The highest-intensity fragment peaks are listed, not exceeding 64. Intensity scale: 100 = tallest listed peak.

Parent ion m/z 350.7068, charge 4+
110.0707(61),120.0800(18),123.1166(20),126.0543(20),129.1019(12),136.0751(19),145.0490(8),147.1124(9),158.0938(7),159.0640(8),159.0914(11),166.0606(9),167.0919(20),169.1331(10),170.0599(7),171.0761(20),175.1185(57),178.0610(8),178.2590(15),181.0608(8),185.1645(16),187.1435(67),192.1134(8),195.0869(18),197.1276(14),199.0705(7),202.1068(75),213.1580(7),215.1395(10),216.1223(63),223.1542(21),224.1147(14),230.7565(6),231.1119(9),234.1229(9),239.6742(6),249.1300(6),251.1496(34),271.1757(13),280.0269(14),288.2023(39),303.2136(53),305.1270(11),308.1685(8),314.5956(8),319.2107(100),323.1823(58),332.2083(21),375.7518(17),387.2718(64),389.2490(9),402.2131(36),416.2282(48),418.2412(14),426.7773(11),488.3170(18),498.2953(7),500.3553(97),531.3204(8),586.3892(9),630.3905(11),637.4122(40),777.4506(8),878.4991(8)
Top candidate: TILGHTFVLDKR
Probability correct: 0.99
Modified residues: none
Theoretical neutral mass: 1398.7983 Da
Mass error: -0.2 ppm
Matched intensity: 23%
Bonds covered: 8 of 11
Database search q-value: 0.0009
Measured neutral mass: 1398.798 Da
Residues whose order the peaks leave open: T1-I2, L3-H5
Fragment annotation:
110.0707 → Imm-H
120.0800 → Imm-F
158.0938 → y1-NH3
175.1185 → y1
187.1435 → a2
197.1276 → b2-H2O
215.1395 → b2
303.2136 → y2
308.1685 → internal-LGH
418.2412 → y3
531.3204 → y4
630.3905 → y5
777.4506 → y6
878.4991 → y7

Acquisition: Conditions of this sample: organism: Saccharomyces cerevisiae. Proteins were subjected to digestion with trypsin. Frag. method: HCD.